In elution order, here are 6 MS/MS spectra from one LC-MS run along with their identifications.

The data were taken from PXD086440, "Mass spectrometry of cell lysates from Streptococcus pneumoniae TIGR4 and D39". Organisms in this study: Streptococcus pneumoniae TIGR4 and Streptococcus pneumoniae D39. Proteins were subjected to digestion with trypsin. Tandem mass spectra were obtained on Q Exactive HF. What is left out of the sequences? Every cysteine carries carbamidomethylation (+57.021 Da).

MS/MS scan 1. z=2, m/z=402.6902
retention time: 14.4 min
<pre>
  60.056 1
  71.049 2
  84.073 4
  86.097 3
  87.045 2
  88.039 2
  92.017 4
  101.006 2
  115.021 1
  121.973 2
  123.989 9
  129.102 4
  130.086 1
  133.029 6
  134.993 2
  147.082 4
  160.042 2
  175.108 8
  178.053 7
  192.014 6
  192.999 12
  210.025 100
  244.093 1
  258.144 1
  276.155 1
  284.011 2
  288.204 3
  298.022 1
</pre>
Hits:
- DQGIDEK (confidence 90%)
Formula: C32H53N9O15 | Error: -0.3 ppm | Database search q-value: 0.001 | Source protein: Aldehyde-alcohol dehydrogenase (adhE, A0A0H2ZM56)
Marked peaks:
  86.097 L/I immonium
  88.039 a1
  129.102 y1-H2O
  130.086 y1-NH3
  244.093 b2
  258.144 y2-H2O
  276.155 y2

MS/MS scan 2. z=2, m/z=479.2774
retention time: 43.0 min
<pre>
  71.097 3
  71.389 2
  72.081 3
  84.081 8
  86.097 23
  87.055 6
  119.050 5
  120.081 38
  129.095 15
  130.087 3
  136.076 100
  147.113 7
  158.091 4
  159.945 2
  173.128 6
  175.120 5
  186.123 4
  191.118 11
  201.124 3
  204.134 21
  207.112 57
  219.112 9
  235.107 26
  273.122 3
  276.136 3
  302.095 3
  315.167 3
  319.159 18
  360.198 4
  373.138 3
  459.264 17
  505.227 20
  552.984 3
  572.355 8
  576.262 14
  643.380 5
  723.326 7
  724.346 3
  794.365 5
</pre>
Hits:
- LSNAIVANR (confidence 99%)
Formula: C40H72N14O13 | Error: -0.1 ppm | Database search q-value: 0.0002 | Source protein: UDP-glucose 6-dehydrogenase (cps2K, Q9ZIH8)
Marked peaks:
  72.081 V immonium
  86.097 L/I immonium
  87.055 N immonium
  158.091 y1-NH3
  173.128 a2
  175.120 y1
  201.124 b2
  315.167 b3
  360.198 y3
  459.264 y4
  572.355 y5
  643.380 y6
Likely interfering peptide: YAFAGEDGK (2+, m/z 479.22): y1 147.113, y2 204.134, b2 235.107, y3 319.159, y5 505.227, y6 576.262, y8 794.365

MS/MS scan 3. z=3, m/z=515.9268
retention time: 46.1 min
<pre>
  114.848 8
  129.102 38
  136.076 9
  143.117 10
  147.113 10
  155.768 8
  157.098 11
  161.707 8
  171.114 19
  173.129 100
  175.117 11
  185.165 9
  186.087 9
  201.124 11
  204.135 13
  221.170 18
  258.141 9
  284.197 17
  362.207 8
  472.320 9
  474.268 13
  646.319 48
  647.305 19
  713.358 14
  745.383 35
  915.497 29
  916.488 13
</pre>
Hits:
- SIGVGQYQHDVSQK (confidence 90%)
Formula: C66H104N20O23 | Error: +0.2 ppm | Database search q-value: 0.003 | Source protein: S1 RNA binding domain (SPD_0802, A0A0H2ZMZ1)
Marked peaks:
  129.102 y1-H2O
  136.076 Y immonium
  147.113 y1
  173.129 a2
  201.124 b2
  362.207 y3
  713.358 y6
Likely interfering peptide: IGIVGDNGVGK (2+, m/z 514.79): b2 171.114, y2 204.135, b3 284.197, y5 474.268, y7 646.319, y8 745.383, y10 915.497

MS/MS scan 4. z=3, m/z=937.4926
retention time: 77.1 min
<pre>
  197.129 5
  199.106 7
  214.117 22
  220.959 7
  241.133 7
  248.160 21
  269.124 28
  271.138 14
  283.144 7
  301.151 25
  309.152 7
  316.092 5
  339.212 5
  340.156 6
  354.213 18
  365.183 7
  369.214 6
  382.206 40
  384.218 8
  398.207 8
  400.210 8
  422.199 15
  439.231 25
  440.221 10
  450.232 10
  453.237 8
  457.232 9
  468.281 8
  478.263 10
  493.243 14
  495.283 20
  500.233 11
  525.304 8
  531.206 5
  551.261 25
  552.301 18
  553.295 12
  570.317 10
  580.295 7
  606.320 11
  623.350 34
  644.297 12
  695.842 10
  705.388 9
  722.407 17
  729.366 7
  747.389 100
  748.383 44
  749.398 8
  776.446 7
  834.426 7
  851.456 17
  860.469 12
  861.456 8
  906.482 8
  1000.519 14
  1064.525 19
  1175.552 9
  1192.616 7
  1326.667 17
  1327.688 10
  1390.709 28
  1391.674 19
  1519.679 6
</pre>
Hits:
- SVNVGLPGNLLQVEPTQGM(ox)IPVTSDTK (confidence 90%)
Formula: C121H204N32O42S | Error: +1.0 ppm | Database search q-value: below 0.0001 | Source protein: Cell division protein FtsA (ftsA, A0A0H2ZPT5)
Marked peaks:
  248.160 y2
  269.124 PGN internal
  271.138 NVG internal
  283.144 b3-H2O
  301.151 b3
  382.206 b4-H2O
  439.231 b5-H2O
  440.221 b5-NH3
  457.232 b5
  500.233 PVTSD internal
  551.261 y5
  553.295 b6-NH3
  570.317 b6
  623.350 PGNLLQ internal
  695.842 y13++
  729.366 y7-H2O
  747.389 y7
  860.469 y8
  1064.525 y10
  1175.552 y11-NH3
  1390.709 y13

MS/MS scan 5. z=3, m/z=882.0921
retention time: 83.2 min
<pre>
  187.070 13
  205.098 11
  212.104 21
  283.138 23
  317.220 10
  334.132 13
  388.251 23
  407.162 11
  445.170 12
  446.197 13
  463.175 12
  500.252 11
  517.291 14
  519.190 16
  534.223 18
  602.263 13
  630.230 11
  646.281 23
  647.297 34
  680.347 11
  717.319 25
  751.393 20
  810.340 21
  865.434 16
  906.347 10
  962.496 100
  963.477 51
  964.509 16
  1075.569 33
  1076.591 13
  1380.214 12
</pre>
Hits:
- FGEEALYQDAM(ox)NALLPNAYEAAVK (confidence 90%)
Formula: C118H178N28O39S | Error: +0.7 ppm | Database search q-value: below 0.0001 | Source protein: Trigger factor (tig, Q04M73)
Marked peaks:
  187.070 GE internal
  205.098 b2
  283.138 PNA internal
  317.220 y3
  334.132 b3
  388.251 y4
  445.170 b4-H2O
  446.197 PNAY internal
  463.175 b4
  517.291 y5
  534.223 b5
  646.281 PNAYEA internal
  647.297 b6
  680.347 y6
  751.393 y7
  865.434 y8
  962.496 y9
  1075.569 y10

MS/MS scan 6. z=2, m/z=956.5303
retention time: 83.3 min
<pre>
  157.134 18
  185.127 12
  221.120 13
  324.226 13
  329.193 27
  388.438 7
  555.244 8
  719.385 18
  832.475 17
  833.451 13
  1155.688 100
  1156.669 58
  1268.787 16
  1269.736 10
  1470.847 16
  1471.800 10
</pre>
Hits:
- AIADASDLPIIIYNIPGR (confidence 90%)
Formula: C87H142N22O26 | Error: -0.3 ppm | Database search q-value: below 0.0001 | Source protein: 4-hydroxy-tetrahydrodipicolinate synthase (dapA, Q04KR9)
Marked peaks:
  157.134 a2
  185.127 b2
  324.226 LPI internal
  329.193 y3
  719.385 y6
  832.475 y7
  1155.688 y10
  1268.787 y11
  1470.847 y13